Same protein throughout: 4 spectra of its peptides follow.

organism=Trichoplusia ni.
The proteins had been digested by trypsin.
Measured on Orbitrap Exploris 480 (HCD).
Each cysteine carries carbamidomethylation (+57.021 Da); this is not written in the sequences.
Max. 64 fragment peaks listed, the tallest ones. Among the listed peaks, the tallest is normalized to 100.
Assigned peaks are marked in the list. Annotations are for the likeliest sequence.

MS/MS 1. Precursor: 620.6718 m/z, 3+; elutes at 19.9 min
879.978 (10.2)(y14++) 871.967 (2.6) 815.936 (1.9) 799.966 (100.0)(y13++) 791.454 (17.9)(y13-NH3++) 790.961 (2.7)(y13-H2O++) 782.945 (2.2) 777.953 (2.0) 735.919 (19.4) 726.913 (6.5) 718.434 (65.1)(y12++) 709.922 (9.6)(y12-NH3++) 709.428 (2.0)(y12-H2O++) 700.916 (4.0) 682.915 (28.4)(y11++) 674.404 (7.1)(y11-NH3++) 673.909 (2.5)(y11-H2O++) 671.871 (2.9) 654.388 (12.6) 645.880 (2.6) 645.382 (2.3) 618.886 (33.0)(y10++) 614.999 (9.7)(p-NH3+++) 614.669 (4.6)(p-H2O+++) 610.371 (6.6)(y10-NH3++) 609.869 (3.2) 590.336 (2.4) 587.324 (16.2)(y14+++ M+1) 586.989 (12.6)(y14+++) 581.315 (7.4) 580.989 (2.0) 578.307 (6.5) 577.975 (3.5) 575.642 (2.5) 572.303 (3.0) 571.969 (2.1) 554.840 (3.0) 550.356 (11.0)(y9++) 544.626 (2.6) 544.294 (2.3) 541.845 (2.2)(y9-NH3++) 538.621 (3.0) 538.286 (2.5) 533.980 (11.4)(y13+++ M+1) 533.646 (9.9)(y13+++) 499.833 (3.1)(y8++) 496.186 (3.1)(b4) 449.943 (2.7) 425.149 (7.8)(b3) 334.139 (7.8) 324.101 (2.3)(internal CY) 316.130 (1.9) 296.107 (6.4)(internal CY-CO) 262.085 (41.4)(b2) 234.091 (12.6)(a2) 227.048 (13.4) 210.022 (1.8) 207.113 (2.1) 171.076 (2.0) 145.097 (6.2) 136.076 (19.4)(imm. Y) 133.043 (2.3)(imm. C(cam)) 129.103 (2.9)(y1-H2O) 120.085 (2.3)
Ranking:
1. TCYAQHTQVRAIRKK (0.99)

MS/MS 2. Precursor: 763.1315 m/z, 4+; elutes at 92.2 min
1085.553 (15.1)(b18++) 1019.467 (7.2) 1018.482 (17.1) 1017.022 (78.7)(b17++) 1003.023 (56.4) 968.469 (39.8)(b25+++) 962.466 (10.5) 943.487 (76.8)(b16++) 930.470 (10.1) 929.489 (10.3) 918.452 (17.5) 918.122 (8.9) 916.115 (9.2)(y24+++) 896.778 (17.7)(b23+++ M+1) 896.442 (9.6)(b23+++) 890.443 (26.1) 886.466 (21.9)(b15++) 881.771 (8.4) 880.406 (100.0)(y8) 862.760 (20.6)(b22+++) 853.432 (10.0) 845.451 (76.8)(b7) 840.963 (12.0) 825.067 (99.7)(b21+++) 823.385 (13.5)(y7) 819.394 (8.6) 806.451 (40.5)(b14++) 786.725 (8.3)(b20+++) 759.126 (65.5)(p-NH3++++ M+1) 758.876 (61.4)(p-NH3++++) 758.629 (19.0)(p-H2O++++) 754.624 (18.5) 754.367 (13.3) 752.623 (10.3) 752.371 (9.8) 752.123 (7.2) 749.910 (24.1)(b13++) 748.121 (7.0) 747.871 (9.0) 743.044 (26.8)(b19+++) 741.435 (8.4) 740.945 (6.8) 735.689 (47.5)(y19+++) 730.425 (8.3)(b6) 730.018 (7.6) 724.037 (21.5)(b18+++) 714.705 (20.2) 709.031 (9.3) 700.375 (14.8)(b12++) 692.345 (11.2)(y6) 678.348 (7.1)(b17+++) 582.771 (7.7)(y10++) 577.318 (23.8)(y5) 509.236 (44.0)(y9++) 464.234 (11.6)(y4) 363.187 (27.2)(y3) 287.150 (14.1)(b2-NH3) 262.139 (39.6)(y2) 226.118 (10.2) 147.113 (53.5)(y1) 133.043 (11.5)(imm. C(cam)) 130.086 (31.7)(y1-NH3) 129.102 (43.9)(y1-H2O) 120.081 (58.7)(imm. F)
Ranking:
1. FRLIAEDVQGRNVLCNFHGMDLTTDK (0.99)

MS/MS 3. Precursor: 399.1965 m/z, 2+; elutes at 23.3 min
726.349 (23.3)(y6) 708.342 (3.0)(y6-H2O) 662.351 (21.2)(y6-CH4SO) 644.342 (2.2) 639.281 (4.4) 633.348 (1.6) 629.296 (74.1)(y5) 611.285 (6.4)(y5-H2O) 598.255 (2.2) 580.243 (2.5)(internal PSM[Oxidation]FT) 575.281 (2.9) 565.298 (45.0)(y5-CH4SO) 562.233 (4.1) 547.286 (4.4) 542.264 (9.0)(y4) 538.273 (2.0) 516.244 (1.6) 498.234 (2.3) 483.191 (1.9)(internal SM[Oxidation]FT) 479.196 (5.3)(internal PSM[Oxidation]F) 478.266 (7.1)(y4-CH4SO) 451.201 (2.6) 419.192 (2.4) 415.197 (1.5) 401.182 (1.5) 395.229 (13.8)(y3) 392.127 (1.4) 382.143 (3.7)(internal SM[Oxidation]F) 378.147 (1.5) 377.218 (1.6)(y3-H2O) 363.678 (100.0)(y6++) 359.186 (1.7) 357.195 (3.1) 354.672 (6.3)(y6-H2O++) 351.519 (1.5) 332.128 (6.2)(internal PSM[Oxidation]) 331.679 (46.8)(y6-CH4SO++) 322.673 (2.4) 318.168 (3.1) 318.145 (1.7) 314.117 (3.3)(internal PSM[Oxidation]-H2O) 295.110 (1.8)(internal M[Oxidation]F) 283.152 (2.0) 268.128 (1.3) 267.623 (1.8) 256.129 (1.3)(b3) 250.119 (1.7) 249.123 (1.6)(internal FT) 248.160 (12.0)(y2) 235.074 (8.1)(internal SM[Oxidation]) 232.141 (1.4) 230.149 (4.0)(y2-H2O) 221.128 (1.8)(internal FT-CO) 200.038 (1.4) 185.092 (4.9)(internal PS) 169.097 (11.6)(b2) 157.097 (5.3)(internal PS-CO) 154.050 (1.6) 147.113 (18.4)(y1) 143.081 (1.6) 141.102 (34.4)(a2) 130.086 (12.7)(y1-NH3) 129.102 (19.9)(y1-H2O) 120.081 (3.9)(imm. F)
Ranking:
1. APSM[Oxidation]FTK (0.99)

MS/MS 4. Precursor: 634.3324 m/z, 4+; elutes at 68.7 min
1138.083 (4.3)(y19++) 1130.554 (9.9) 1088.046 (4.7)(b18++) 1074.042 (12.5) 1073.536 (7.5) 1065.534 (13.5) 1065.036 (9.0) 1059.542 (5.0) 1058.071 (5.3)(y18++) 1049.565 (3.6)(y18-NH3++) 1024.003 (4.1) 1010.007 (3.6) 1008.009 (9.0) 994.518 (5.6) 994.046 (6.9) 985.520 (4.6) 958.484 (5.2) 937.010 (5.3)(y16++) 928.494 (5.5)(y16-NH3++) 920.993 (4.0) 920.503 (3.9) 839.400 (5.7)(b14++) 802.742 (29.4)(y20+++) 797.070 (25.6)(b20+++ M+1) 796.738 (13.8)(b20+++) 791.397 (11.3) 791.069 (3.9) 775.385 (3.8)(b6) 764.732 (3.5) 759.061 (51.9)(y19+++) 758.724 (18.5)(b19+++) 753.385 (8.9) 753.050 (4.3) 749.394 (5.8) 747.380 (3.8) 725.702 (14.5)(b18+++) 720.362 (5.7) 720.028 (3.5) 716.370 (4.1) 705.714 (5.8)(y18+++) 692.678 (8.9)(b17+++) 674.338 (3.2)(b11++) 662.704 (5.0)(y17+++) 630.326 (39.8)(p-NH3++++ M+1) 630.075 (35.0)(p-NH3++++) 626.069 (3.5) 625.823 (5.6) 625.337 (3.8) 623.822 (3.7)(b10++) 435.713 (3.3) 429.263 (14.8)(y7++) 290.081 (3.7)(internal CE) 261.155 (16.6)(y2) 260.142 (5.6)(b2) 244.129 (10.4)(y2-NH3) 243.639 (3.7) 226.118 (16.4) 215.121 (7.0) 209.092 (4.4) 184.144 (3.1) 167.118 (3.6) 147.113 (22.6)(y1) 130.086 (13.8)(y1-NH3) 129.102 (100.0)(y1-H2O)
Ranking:
1. KMCEIITRDVTNSELREVVNK (0.99)

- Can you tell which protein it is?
  Small ribosomal subunit protein eS1 (LOC113498677, A0A7E5W2S7).

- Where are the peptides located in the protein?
  APSMFTK (35-41), FRLIAEDVQGRNVLCNFHGMDLTTDK (87-112), TCYAQHTQVRAIRKK (156-170), KMCEIITRDVTNSELREVVNK (170-190).

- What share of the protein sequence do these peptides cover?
  Coverage: 68 of 264 residues, 26%.